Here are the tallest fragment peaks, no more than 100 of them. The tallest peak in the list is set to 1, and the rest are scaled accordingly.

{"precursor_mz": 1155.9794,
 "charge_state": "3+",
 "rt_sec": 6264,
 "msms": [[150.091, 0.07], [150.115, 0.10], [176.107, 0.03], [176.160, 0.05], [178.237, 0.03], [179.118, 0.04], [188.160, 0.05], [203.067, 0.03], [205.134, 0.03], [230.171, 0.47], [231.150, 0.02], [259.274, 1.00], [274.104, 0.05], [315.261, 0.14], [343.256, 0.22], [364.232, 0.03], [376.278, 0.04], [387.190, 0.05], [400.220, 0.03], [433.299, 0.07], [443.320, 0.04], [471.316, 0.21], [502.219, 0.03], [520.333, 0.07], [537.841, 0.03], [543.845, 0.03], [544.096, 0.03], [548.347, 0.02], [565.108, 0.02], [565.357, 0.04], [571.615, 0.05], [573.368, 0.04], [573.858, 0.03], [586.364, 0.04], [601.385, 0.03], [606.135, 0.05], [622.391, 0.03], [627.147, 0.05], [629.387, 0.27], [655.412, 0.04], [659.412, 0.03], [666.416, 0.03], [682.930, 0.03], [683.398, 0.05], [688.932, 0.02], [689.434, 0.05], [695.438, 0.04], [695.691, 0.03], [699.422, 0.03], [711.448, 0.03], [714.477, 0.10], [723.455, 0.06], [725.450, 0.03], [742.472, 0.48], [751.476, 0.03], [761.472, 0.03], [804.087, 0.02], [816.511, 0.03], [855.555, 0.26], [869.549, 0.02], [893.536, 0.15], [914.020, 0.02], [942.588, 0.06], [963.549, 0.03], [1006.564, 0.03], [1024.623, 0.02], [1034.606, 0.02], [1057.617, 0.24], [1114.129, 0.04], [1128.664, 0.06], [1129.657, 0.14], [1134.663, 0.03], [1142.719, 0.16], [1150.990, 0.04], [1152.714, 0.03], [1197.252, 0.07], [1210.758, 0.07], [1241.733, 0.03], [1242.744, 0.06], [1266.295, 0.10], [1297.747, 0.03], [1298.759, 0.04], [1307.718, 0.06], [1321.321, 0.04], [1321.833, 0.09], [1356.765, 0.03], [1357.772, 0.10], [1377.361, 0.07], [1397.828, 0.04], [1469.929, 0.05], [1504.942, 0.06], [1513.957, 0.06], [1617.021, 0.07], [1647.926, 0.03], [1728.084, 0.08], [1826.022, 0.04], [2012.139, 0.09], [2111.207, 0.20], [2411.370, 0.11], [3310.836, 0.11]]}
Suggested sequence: (tmt)-LQTGLISDAIDVSVTGGNVVFTRPIYSGK(tmt)
Est. probability: 99%
Modified residues: a TMT 6/10/11-plex tag on the N-terminus and a TMT 6/10/11-plex tag on K29
Elemental formula: C150[13C]8H259N37[15N]2O47
Precursor mass error: -3.5 ppm
Cleavages seen: 15 of 28
Protein: Electron transfer flavoprotein subunit alpha (etfA, P94551)
Neutral mass: 3464.916 Da
Stretches of unproven order: T3-G4, A9-I10, V12-V20, F21-R23, P24-I25
Annotation:
230.171 tag ion
274.104 int(SDA)
315.261 a1
343.256 b1
376.278 y1
387.190 int(ISDA)
400.220 int(QTGL)
433.299 y2
443.320 a2
471.316 b2
520.333 y3
629.387 b4
683.398 y4
714.477 a5
725.450 b5-NH3
742.472 b5
855.555 b6
893.536 y6
942.588 b7
1057.617 b8
1241.733 b10
1297.747 y9
1298.759 y9 isotope
1356.765 b11

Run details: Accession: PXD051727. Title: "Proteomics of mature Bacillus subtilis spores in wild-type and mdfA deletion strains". Source organism: Bacillus subtilis PY79. Experimental condition: strain: PY79; material: mature spores; extract: high pH reversed-phase peptide fraction; fraction: 7. The digestion used trypsin. These spectra were measured on Orbitrap Fusion.